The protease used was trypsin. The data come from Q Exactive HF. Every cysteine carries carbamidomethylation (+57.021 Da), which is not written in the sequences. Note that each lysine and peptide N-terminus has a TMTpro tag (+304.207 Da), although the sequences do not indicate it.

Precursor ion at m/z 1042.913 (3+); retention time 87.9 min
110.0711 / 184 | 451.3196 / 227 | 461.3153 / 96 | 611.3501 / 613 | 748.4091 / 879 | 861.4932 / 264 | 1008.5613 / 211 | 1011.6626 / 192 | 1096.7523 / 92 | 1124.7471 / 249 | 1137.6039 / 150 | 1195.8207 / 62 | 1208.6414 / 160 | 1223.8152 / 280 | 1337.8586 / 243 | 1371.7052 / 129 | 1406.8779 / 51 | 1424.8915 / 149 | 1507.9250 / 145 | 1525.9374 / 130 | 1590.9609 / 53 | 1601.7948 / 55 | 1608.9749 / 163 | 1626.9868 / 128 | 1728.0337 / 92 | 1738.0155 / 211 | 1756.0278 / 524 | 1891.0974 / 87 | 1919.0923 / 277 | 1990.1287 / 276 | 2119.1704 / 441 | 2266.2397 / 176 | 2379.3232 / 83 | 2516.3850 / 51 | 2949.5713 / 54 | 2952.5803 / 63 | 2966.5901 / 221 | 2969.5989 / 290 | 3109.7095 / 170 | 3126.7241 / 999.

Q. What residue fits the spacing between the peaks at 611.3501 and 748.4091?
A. Gap: 137.0590 | Match: histidine (H) | Residue mass: 137.0589

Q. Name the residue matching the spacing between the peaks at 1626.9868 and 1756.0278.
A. Delta = 129.0410; match: glutamate (E) (residue mass 129.0426).

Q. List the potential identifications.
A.
1. RPLVLQLVNSTTEYAEFLHCK, 99%

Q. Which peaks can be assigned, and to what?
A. y1 = 451.32, y2 = 611.35, y3 = 748.41, y4 = 861.49, y5 = 1008.56, y6 = 1137.60, y7 = 1208.64, y8 = 1371.71, y10 = 1601.79, b1 = 461.32, b6 = 1011.66, b7 = 1124.75, b8 = 1223.82, b9 = 1337.86, b10 = 1424.89, b11 = 1525.94, b12 = 1626.99, b13 = 1756.03, b14 = 1919.09, b15 = 1990.13, b16 = 2119.17, b17 = 2266.24, b18 = 2379.32, b19 = 2516.39, b10-H2O = 1406.88, b11-H2O = 1507.93, b12-H2O = 1608.97, b13-H2O = 1738.02, a7 = 1096.75, a8 = 1195.82, a13 = 1728.03, a14 = 1891.10, prec = 3126.72, imm H = 110.07

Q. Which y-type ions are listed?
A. y1, y2, y3, y4, y5, y6, y7, y8 and y10.